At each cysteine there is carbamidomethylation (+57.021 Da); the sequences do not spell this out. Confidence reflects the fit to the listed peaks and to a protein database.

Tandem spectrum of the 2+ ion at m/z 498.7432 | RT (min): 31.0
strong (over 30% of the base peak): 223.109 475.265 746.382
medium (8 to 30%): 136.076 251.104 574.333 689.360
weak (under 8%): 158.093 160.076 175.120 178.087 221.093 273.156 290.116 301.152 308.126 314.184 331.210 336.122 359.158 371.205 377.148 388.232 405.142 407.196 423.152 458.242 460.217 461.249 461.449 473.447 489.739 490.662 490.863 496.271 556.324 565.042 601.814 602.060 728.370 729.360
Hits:
1) SYGDVSGGVR	99%
Mods: none | Molecular formula: C41H65N13O16 | Monoisotopic mass: 995.4672 Da | Mass error: +4.6 ppm | Matched intensity: 88% | Bond coverage: 7 of 9 | Source protein: Actin-binding LIM protein 1 (ABLIM1, O14639) | Location: 677-686 | Species: Homo sapiens | Neutral mass: 995.472 Da | Residues the ladder does not order: S1-Y2, G8-V9
Annotated peaks: y1 175.120, y3 331.210, y4 388.232, y5 475.265, y6 574.333, y7 689.360, y8 746.382, b2 251.104, b3 308.126, b4 423.152, y1-NH3 158.093, y3-NH3 314.184, y4-NH3 371.205, y5-NH3 458.242, y6-H2O 556.324, y8-H2O 728.370, y8-NH3 729.360, b3-H2O 290.116, b4-H2O 405.142, a2 223.109, precursor-H2O++ 489.739, internal YG 221.093, internal VSGG 301.152, internal YGD 336.122, internal GDVS 359.158, immonium Y 136.076

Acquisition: The sample material stems from Homo sapiens. Fragmented using HCD.